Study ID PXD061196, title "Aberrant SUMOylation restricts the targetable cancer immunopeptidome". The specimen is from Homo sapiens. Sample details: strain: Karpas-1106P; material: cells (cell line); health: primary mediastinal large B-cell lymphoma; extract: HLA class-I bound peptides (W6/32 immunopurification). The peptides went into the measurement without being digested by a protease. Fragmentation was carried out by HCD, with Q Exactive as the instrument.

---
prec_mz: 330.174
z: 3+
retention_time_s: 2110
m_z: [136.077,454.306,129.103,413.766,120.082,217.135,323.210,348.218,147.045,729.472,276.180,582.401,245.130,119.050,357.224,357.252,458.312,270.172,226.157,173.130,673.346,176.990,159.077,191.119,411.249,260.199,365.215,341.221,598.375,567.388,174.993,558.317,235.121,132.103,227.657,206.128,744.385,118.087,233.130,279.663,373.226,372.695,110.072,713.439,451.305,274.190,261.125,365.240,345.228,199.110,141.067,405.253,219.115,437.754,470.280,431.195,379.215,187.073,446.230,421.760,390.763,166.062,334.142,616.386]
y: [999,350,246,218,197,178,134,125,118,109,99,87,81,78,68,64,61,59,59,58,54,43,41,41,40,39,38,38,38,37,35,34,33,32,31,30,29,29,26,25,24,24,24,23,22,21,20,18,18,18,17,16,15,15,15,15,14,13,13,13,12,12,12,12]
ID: PFADFHRV
P(correct): 99%
Next best: n/a
Modifications: none
Monoisotopic mass: 987.4926 Da
Source protein: Sortilin-related receptor (SORL1, Q92673)
Protein positions: 410-417
Taxon: Homo sapiens
Order taken from the database: none
Assignments:
y_1: 118.087
y_2: 274.190
y_3: 411.249
y_3 2+: 206.128
y_4: 558.317
y_4 2+: 279.663
y_5: 673.346
y_6: 744.385
y_6 2+: 372.695
y_7 2+: 446.230
b_2: 245.130
b_4: 431.195
a_2: 217.135
imm. H: 110.072
imm. F: 120.082